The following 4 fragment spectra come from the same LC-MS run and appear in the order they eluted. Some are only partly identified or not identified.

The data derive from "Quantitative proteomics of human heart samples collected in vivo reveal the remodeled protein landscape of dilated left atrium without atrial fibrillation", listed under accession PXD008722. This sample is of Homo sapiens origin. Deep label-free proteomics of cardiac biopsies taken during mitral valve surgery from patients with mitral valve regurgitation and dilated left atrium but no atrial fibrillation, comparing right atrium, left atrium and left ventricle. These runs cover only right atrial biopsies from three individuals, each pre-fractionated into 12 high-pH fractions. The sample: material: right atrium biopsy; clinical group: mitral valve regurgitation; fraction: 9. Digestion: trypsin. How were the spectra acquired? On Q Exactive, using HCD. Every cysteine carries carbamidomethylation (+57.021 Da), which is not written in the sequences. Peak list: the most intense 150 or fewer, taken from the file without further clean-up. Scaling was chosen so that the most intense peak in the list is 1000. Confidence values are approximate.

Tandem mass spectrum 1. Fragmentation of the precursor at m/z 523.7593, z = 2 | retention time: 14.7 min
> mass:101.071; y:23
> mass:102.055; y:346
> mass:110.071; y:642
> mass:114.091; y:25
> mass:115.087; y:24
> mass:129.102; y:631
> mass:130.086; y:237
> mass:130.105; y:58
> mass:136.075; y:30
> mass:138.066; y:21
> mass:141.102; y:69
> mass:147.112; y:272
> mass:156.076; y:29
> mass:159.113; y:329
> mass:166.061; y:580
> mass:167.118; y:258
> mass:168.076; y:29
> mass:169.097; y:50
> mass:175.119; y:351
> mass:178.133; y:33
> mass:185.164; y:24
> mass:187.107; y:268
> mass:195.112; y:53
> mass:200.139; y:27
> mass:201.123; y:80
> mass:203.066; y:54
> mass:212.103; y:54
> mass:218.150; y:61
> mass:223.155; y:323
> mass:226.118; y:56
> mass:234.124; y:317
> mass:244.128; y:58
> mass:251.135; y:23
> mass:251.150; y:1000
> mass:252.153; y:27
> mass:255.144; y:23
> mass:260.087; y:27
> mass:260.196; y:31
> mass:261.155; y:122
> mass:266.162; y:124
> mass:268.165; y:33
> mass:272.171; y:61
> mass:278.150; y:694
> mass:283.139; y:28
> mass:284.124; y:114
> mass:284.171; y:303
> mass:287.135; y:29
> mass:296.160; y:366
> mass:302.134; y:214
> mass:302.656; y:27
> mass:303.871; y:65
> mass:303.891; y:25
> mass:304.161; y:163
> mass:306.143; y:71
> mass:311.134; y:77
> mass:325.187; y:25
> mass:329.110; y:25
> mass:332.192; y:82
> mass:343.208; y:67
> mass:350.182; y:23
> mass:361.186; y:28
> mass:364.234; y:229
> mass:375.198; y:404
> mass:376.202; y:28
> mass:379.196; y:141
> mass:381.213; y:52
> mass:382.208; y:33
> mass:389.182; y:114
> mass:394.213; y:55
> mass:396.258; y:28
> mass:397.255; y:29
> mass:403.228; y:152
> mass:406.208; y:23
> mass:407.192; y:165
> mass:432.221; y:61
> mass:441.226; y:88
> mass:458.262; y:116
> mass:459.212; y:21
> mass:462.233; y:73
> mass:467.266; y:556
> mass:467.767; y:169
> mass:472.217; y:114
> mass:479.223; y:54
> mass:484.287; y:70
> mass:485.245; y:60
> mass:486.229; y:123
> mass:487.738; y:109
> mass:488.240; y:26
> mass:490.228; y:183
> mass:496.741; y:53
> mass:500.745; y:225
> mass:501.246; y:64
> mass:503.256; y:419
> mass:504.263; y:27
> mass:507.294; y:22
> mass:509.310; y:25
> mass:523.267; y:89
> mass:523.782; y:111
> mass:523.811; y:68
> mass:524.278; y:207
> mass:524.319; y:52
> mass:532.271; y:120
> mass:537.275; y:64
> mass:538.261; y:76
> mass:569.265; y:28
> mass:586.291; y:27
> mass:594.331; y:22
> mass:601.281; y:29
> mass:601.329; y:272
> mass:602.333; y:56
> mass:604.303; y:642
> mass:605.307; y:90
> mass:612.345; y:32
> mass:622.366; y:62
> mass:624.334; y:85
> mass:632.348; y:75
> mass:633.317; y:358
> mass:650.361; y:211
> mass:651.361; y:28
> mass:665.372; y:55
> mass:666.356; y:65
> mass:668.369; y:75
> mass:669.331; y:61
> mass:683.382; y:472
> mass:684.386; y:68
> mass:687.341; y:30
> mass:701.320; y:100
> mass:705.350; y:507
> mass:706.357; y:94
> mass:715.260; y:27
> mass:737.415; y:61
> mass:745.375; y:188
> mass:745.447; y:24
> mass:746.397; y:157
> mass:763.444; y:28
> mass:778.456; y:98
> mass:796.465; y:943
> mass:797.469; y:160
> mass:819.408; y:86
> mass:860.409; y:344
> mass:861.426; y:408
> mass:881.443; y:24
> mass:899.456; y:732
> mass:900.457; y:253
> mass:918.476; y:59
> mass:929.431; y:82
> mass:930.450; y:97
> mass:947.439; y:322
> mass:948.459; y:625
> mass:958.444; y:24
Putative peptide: VSN(deam)GSPSLER (85%)
Modifications: deamidation on N3 | Monoisotopic mass: 1045.5040 Da | Share of listed intensity explained: 13%
What each peak is: 175.119 is y1 +R, 304.161 is y2 +E, 601.329 is y5 +PSL, 860.409 is y8 +N(deam)GS, 947.439 is y9 +S, 187.107 is b2 +VS, 302.134 is b3 +N(deam), 287.135 is y2-NH3, 929.431 is y9-H2O, 169.097 is b2-H2O, 284.124 is b3-H2O, 159.113 is a2, 102.055 is imm E, 602.333 is y5 M+1

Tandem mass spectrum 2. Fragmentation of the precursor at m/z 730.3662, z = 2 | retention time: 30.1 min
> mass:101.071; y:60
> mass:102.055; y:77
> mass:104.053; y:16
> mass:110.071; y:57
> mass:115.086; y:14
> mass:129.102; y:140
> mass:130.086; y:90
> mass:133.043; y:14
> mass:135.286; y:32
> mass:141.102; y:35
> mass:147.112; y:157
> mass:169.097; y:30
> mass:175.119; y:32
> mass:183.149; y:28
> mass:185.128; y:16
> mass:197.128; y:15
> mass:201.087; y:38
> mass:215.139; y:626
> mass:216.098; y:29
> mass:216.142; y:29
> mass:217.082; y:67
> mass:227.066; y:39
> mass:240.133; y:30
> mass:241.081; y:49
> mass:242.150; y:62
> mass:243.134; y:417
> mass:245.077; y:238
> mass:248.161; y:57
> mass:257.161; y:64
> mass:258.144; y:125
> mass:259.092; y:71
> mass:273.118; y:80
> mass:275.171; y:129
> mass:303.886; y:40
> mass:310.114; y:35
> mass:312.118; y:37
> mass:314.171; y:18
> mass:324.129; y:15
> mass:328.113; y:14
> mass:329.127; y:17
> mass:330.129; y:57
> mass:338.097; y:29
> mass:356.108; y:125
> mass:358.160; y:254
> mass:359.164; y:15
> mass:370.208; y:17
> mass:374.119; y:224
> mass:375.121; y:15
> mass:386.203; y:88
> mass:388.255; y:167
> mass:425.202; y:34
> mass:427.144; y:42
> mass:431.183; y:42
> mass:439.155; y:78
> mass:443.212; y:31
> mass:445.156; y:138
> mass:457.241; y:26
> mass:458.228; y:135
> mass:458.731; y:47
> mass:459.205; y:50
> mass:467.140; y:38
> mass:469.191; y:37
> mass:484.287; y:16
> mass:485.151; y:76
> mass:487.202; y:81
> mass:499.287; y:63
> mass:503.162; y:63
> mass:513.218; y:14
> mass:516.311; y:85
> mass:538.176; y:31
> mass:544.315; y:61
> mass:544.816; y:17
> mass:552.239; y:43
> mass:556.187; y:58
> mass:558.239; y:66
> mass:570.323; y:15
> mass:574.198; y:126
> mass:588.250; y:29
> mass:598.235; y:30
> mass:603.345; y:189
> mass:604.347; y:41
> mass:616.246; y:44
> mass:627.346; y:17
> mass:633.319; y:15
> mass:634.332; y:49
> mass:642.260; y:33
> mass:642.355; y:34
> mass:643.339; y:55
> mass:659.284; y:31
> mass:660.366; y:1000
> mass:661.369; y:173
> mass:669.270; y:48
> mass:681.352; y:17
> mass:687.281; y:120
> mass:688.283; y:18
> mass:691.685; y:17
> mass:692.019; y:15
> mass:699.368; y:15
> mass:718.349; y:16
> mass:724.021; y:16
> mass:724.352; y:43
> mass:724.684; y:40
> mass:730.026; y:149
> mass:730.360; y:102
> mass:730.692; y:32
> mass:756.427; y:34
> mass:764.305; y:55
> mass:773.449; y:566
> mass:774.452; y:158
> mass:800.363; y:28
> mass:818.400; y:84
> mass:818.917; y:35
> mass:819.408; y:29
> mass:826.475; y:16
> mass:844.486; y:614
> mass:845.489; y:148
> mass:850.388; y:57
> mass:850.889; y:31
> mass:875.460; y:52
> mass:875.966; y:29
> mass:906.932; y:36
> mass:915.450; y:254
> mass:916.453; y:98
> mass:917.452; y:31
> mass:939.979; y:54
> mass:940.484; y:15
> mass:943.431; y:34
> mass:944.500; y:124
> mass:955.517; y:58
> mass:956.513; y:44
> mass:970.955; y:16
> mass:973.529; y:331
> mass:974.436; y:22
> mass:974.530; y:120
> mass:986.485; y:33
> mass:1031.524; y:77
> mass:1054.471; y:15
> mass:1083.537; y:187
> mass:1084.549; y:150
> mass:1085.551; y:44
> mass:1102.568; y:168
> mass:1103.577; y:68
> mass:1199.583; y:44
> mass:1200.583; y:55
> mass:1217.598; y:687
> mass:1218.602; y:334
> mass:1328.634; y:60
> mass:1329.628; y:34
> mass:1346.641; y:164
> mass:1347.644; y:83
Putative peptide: IEDEQ(deam)ALGSQLQK (99%)
Modifications: deamidation on Q5 | Monoisotopic mass: 1458.7202 Da | Share of listed intensity explained: 74%
What each peak is: 147.112 is y1 +K, 275.171 is y2 +Q, 388.255 is y3 +L, 516.311 is y4 +Q, 603.345 is y5 +S, 660.366 is y6 +G, 773.449 is y7 +L, 844.486 is y8 +A, 973.529 is y9 +Q(deam), 1102.568 is y10 +E, 1217.598 is y11 +D, 1346.641 is y12 +E, 243.134 is b2 +IE, 358.160 is b3 +D, 487.202 is b4 +E, 616.246 is b5 +Q(deam), 687.281 is b6 +A, 800.363 is b7 +L, 129.102 is y1-H2O, 130.086 is y1-NH3, 257.161 is y2-H2O, 258.144 is y2-NH3, 499.287 is y4-NH3, 642.355 is y6-H2O, 643.339 is y6-NH3, 756.427 is y7-NH3, 826.475 is y8-H2O, 955.517 is y9-H2O, 1199.583 is y11-H2O, 1328.634 is y12-H2O, 469.191 is b4-H2O, 598.235 is b5-H2O, 669.270 is b6-H2O, 1054.471 is b10-H2O, 215.139 is a2, 459.205 is a4, 588.250 is a5, 659.284 is a6, 730.360 is precursor++, 185.128 is AL internal, 201.087 is Q(deam)A internal, 216.098 is SQ internal, 217.082 is ED-CO internal, 227.066 is ED-H2O internal, 241.081 is EQ(deam)-H2O internal, 242.150 is QL internal, 245.077 is ED internal, 259.092 is EQ(deam) internal, 273.118 is GSQ internal, 312.118 is EQ(deam)A-H2O internal, 314.171 is Q(deam)AL internal, 330.129 is EQ(deam)A internal, 356.108 is EDE-H2O internal, 370.208 is QLQ internal, 374.119 is EDE internal, 386.203 is LGSQ internal, 443.212 is EQ(deam)AL internal, 445.156 is DEQ(deam)A internal, 457.241 is SQLQ internal, 503.162 is EDEQ(deam) internal, 101.071 is imm Q, 102.055 is imm E, 216.142 is a2 M+1, 359.164 is b3 M+1, 375.121 is EDE internal M+1, 604.347 is y5 M+1, 661.369 is y6 M+1, 688.283 is b6 M+1, 774.452 is y7 M+1, 845.489 is y8 M+1, 956.513 is y9-H2O M+1, 974.530 is y9 M+1, 1103.577 is y10 M+1, 1200.583 is y11-H2O M+1, 1218.602 is y11 M+1, 1329.628 is y12-H2O M+1, 1347.644 is y12 M+1

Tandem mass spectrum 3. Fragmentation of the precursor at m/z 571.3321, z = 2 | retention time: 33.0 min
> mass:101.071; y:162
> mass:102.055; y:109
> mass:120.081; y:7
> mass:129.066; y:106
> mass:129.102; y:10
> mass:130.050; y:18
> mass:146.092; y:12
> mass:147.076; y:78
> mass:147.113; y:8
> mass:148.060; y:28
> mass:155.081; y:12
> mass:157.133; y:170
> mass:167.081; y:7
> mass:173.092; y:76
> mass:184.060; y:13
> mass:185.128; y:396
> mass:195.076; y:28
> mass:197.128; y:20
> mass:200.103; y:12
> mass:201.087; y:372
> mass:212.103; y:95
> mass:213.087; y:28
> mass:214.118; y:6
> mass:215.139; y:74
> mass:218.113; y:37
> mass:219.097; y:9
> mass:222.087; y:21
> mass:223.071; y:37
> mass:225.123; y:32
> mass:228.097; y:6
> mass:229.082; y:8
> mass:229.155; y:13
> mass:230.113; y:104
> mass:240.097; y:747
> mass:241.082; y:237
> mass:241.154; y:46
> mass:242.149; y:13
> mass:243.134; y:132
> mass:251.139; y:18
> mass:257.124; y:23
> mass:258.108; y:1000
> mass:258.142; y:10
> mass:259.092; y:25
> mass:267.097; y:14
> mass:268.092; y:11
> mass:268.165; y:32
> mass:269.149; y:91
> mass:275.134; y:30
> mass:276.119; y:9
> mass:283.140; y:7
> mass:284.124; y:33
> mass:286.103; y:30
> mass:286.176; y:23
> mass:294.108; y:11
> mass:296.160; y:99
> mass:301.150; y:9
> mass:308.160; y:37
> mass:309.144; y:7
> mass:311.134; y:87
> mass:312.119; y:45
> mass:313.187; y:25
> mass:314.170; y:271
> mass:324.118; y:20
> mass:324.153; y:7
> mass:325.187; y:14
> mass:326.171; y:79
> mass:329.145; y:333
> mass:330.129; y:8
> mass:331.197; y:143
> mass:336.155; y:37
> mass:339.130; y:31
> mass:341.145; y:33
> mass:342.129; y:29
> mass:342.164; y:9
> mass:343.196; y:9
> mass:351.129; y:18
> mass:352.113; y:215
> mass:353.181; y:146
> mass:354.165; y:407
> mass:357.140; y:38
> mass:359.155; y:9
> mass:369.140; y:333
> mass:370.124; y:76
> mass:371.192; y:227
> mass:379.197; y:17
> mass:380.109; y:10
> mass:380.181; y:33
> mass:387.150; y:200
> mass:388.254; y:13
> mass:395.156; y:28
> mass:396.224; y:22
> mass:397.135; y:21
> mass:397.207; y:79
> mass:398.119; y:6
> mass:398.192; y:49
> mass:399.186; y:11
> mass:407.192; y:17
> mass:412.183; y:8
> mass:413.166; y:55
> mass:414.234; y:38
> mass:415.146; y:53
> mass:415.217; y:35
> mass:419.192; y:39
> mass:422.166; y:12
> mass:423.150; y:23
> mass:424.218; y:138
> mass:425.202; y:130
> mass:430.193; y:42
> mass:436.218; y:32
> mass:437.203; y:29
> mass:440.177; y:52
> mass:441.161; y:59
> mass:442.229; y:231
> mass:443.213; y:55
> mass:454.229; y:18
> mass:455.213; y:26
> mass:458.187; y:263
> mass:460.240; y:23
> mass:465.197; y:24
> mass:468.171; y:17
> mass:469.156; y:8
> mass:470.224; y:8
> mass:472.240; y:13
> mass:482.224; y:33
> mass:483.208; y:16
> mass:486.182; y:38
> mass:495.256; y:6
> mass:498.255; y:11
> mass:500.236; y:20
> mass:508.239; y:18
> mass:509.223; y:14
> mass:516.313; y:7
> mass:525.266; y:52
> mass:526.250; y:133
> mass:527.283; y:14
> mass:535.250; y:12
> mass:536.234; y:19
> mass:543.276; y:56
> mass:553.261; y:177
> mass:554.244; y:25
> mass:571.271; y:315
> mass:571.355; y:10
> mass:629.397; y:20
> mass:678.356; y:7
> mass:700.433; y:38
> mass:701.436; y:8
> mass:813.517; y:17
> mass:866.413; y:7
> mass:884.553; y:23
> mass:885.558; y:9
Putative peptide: EQALAIQLQK (35%)
What each peak is: 147.113 is y1 +K, 388.254 is y3 +LQ, 516.313 is y4 +Q, 629.397 is y5 +I, 700.433 is y6 +A, 813.517 is y7 +L, 884.553 is y8 +A, 258.108 is b2 +EQ, 329.145 is b3 +A, 442.229 is b4 +L, 129.102 is y1-H2O, 258.142 is y2-NH3, 240.097 is b2-H2O, 241.082 is b2-NH3, 311.134 is b3-H2O, 312.119 is b3-NH3, 424.218 is b4-H2O, 425.202 is b4-NH3, 495.256 is b5-H2O, 102.055 is a1, 230.113 is a2, 301.150 is a3, 414.234 is a4, 313.187 is QAL internal, 101.071 is imm Q, 701.436 is y6 M+1, 885.558 is y8 M+1

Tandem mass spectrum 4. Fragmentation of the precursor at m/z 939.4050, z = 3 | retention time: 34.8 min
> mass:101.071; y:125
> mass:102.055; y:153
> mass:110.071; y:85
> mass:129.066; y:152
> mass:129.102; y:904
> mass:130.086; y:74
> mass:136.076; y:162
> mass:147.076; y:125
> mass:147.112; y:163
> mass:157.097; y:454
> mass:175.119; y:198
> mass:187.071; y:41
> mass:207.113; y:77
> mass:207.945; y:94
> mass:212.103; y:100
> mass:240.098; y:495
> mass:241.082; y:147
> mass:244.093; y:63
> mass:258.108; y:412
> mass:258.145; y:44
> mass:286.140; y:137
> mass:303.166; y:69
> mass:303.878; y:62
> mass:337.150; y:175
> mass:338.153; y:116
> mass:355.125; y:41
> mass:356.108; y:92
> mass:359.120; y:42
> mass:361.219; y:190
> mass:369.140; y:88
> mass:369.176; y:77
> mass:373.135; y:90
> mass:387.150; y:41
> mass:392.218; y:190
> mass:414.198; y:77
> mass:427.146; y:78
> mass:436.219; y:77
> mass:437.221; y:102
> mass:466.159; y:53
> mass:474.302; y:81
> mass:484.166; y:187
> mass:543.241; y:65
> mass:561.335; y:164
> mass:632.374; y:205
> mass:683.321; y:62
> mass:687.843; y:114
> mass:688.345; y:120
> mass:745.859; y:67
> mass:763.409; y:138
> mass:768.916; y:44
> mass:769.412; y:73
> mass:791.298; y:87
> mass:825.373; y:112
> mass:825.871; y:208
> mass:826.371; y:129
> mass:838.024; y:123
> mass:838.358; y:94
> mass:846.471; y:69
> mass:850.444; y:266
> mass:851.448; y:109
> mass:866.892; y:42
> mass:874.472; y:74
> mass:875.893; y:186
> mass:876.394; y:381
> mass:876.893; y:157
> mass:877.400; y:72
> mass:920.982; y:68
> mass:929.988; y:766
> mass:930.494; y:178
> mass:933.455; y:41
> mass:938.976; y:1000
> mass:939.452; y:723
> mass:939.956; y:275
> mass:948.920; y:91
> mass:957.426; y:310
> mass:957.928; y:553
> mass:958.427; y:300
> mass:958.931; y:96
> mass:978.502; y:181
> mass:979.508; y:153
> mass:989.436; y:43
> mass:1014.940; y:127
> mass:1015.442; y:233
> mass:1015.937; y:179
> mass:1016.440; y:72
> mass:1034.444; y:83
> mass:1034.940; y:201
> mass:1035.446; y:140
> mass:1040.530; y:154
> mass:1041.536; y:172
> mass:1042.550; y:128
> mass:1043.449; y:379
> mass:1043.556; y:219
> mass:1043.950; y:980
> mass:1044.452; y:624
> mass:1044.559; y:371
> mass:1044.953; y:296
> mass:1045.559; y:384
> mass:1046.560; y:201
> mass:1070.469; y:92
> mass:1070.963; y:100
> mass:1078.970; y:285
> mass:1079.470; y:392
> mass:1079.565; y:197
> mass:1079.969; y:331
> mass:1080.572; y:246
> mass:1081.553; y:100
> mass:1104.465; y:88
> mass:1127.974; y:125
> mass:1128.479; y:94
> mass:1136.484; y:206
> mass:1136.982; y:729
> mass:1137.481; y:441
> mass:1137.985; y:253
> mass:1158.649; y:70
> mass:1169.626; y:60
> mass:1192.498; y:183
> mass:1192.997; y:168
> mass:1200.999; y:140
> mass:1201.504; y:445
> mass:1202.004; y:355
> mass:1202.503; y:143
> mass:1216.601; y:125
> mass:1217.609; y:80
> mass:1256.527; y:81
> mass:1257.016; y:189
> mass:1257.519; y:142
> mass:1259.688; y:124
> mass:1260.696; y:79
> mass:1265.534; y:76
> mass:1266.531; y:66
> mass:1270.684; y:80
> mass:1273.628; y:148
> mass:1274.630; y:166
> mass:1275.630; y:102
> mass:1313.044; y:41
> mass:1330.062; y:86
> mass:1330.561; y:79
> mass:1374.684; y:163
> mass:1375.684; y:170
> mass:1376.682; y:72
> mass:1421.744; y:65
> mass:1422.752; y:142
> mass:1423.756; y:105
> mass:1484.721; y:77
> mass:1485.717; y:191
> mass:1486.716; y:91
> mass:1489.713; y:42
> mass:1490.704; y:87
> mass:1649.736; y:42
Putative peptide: GVEQEDAGDYTCDTGHTQSMASLSVR isolated at M+2 (99%)
Modifications: only the fixed ones | Monoisotopic mass: 2813.1869 Da | Share of listed intensity explained: 59%
What each peak is: 175.119 is y1 +R, 361.219 is y3 +SV, 474.302 is y4 +L, 561.335 is y5 +S, 632.374 is y6 +A, 763.409 is y7 +M, 850.444 is y8 +S, 978.502 is y9 +Q, 1216.601 is y11 +HT, 1273.628 is y12 +G, 1374.684 is y13 +T, 687.843 is y13++, 1489.713 is y14 +D, 1649.736 is y15 +C, 825.373 is y15++, 875.893 is y16++ +T, 957.426 is y17++ +Y, 1014.940 is y18++ +D, 1043.449 is y19++ +G, 1078.970 is y20++ +A, 1136.484 is y21++ +D, 1200.999 is y22++ +E, 157.097 is b2 +GV, 286.140 is b3 +E, 414.198 is b4 +Q, 543.241 is b5 +E, 866.892 is y16-H2O++, 948.920 is y17-NH3++, 1034.444 is y19-H2O++, 1034.940 is y19-NH3++, 1127.974 is y21-NH3++, 1192.498 is y22-NH3++, 1256.527 is y23-NH3++, 129.102 is a2, 258.145 is a3, 244.093 is DAG internal, 355.125 is QED-H2O internal, 359.120 is DAGD internal, 369.140 is EQE-H2O internal, 373.135 is QED internal, 387.150 is EQE internal, 101.071 is imm Q, 102.055 is imm E, 110.071 is imm H, 136.076 is imm Y, 688.345 is y13++ M+1, 825.871 is y15++ M+1, 826.371 is y15++ M+2, 851.448 is y8 M+1, 876.394 is y16++ M+1, 876.893 is y16++ M+2, 877.400 is y16++ M+3, 957.928 is y17++ M+1, 958.427 is y17++ M+2, 958.931 is y17++ M+3, 979.508 is y9 M+1, 1015.442 is y18++ M+1, 1015.937 is y18++ M+2, 1016.440 is y18++ M+3, 1035.446 is y19-NH3++ M+1, 1043.950 is y19++ M+1, 1044.452 is y19++ M+2, 1044.953 is y19++ M+3, 1079.470 is y20++ M+1, 1079.969 is y20++ M+2, 1128.479 is y21-NH3++ M+1, 1136.982 is y21++ M+1, 1137.481 is y21++ M+2, 1137.985 is y21++ M+3, 1192.997 is y22-NH3++ M+1, 1201.504 is y22++ M+1, 1202.004 is y22++ M+2, 1202.503 is y22++ M+3, 1217.609 is y11 M+1, 1274.630 is y12 M+1, 1275.630 is y12 M+2, 1375.684 is y13 M+1, 1376.682 is y13 M+2, 1490.704 is y14 M+1